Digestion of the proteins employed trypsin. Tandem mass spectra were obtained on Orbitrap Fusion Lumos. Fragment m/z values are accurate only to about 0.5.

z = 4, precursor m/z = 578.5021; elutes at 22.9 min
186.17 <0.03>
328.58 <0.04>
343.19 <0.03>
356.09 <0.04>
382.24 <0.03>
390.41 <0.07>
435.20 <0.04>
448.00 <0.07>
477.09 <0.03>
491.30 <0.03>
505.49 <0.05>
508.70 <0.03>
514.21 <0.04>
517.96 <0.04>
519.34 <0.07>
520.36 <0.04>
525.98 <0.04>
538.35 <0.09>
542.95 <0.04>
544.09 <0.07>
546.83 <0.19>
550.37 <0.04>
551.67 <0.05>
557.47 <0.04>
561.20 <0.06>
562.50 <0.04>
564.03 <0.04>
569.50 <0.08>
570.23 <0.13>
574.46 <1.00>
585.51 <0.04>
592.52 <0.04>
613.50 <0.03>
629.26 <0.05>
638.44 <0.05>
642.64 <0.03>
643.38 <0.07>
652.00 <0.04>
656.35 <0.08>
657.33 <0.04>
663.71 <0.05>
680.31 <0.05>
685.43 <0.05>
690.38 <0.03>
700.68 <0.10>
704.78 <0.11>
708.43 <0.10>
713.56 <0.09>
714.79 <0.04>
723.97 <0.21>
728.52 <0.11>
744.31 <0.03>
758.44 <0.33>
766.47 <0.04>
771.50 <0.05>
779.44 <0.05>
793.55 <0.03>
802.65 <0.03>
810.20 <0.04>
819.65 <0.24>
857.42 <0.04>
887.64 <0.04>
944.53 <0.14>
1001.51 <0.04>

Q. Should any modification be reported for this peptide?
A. Modifications to report: none.

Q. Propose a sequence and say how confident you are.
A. QAAEHHPDVSDDDDAEERFK (0.99)

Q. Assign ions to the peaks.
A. y_5 = 708.43; y_6 = 779.44; y_12++ = 713.56; y_14++ = 819.65; y_14+++ = 546.83; y_19+++ = 728.52; y_5-H2O = 690.38; b_6-H2O = 656.35; b_13-H2O++ or b_13-NH3++ = 700.68

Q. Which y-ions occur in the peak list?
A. y5, y6, y12, y14 and y19.

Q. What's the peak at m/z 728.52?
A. Ion: y_19+++. m/z: 728.52. Corresponds to the last 19 residues (AAEHHPDVSDDDDAEERFK), charge 3+.

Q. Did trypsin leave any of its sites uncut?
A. 1; cleavage was missed after R18.